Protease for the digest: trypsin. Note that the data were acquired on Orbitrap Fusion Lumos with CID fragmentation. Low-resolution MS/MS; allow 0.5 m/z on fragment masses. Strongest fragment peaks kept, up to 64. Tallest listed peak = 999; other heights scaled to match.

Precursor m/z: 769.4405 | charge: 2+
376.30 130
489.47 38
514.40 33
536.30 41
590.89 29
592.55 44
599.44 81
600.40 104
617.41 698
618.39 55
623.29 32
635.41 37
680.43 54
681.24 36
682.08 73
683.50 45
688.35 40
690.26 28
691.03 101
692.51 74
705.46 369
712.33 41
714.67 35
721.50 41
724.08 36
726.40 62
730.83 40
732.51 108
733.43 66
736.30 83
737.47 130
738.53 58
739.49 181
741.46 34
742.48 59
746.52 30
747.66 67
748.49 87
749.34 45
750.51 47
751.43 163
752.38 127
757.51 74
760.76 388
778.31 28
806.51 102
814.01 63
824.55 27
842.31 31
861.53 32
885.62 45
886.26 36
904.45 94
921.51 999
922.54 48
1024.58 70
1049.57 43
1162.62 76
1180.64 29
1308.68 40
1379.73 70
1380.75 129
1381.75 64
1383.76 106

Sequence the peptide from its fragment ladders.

The 2+ precursor ion, m/z 769.4405, has neutral mass 1536.866 Da.

y ions read from the C-terminal end; the starting point is water plus a proton (19.018):
y1 376.30: +357.28 = K(+229.16)
y2 489.47: +113.17 = L/I
y3 617.41: +127.94 = Q
y4 732.51: +115.10 = D
y5 861.53: +129.02 = E
y6 1024.58: +163.05 = Y
y7 1180.64: +156.06 = R
The gap from the last y ion to the whole peptide (MH+) is 357.23, which corresponds to Q with the terminal +229.16

The b ladder begins at 1.007 (a proton) and is read from the N-terminus:
b2 514.40: +513.39 = a gap that fits F + H, or H + M(+15.99), or Q + R, after taking off the terminal +229.16 (order open)
b4 806.51: +292.11 = a gap that fits E + Y (order open)
b5 921.51: +115.00 = D
b6 1049.57: +128.06 = Q
Taking water and the last b ion from MH+ leaves 470.29 = a gap that fits K(+229.16) + L/I (order open)

Peptide matched to the spectrum: (tmt)-QRYEDQLK(tmt), computed mass 1536.867 Da. The masses do not tell L from I, so that choice is not read from the ladders.

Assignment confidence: 0.99
Assignments: y1 = 376.30, y2 = 489.47, b2 = 514.40, y7^2 = 590.89, y3-H2O = 599.44, y3-NH3 = 600.40, y3 = 617.41, y3+i = 618.39, y4 = 732.51, y4+i = 733.43, parent-H2O^2 = 760.76, b4 = 806.51, y5 = 861.53, b5-NH3 = 904.45, b5 = 921.51, b5+i = 922.54, y6 = 1024.58, b6 = 1049.57, y7 = 1180.64